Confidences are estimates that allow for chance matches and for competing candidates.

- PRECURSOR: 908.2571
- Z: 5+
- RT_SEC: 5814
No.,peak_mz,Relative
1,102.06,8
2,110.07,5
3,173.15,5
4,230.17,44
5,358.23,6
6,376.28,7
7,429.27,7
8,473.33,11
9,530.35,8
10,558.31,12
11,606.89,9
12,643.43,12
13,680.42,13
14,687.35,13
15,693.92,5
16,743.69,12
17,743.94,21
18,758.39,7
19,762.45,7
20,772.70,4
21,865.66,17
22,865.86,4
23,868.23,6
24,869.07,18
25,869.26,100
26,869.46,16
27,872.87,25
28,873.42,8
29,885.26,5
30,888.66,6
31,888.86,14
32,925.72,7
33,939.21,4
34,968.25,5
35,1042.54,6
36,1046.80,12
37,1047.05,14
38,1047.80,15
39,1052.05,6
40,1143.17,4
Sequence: (tmt)-GAAEEADS(ph)EDS(ph)DAEEK(tmt)PVK(tmt)QEDFPK(tmt)DLGPK(tmt)
Conf.: 90%
Mods: a TMT 6/10/11-plex tag on the N-terminus, phosphorylation on S8, phosphorylation on S11, a TMT 6/10/11-plex tag on K16, a TMT 6/10/11-plex tag on K19, a TMT 6/10/11-plex tag on K25 and a TMT 6/10/11-plex tag on K30 | Chemical formula: C176[13C]20H313N40[15N]5O72P2 | Monoisotopic mass: 4536.2212 Da | Cleavages seen: 13 of 29 | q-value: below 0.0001 | From protein: Tuftelin-interacting protein 11 (Tfip11, Q9ERA6) | Position in protein: 89-118 | Measured neutral mass: 4536.249 Da | Order taken from the database: G1-A2, S8-K16, P17-D22, P24-D26
Fragment annotation: 102.06 (immonium E) | 230.17 (cleaved tag) | 358.23 (b2+) | 376.28 (y1+) | 429.27 (b3+) | 473.33 (y2+) | 530.35 (y3+) | 558.31 (b4+) | 606.89 (y7++) | 643.43 (y4+) | 680.42 (y8++) | 687.35 (b5+) | 758.39 (b6+) | 762.45 (y14+++) | 873.42 (b7+) | 888.66 (p-H3PO4^5) | 888.86 (p-H3PO4^5 iso1) | 1143.17 (y14++)

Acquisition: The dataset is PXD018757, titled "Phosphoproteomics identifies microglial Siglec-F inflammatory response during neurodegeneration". Sample: Mus musculus. The protease here was trypsin. Method used for fragmentation: HCD.